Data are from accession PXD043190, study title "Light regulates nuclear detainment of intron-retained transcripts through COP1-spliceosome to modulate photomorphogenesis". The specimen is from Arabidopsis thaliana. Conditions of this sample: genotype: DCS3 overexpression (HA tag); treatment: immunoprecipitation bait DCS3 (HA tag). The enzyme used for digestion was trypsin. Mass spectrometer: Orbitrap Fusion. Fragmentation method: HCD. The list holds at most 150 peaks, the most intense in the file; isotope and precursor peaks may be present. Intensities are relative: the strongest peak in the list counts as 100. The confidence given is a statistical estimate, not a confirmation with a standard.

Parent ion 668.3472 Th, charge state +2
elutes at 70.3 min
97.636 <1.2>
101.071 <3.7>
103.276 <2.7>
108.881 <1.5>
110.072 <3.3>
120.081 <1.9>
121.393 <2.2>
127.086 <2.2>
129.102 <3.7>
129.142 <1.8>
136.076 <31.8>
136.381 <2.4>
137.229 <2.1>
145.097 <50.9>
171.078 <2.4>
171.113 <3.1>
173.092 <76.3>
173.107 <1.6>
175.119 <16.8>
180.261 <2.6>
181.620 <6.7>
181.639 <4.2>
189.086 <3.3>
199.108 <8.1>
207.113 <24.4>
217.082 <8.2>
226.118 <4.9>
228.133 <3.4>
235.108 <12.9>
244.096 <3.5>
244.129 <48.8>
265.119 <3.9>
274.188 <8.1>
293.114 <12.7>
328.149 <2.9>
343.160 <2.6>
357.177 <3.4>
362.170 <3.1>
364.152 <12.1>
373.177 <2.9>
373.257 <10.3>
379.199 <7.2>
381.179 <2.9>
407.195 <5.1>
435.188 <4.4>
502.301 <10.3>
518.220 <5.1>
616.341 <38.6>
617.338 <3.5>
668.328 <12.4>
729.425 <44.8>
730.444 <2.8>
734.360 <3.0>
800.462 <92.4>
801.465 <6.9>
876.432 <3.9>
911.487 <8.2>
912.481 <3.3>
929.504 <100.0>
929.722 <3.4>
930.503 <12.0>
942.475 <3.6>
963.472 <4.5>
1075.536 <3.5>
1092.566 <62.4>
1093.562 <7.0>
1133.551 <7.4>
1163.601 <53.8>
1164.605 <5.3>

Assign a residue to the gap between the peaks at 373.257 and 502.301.
They sit 129.044 apart, and that matches glutamate (E) (residue mass 129.043).

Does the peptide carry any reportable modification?
Nope.

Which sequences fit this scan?
TAAYEALNEVVR
Assignment confidence: firm

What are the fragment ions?
136.076 (Y immonium), 145.097 (a2), 173.092 (b2), 175.119 (y1), 207.113 (internal AY-CO), 226.118 (b3-H2O), 228.133 (internal LN), 235.108 (internal AY), 244.129 (b3), 265.119 (internal YE-CO), 274.188 (y2), 293.114 (internal YE), 343.160 (internal NEV), 357.177 (internal LNE), 364.152 (internal AYE), 373.257 (y3), 379.199 (a4), 407.195 (b4), 435.188 (internal AAYE), 502.301 (y4), 518.220 (b5-H2O), 616.341 (y5), 729.425 (y6), 800.462 (y7), 801.465 (y7 13C), 911.487 (y8-H2O), 929.504 (y8), 930.503 (y8 13C), 1075.536 (y9-NH3), 1092.566 (y9), 1093.562 (y9 13C), 1163.601 (y10), 1164.605 (y10 13C)

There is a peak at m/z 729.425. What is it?
What appears at m/z 729.425 is y6, namely the last 6 residues (LNEVVR), charge 1+.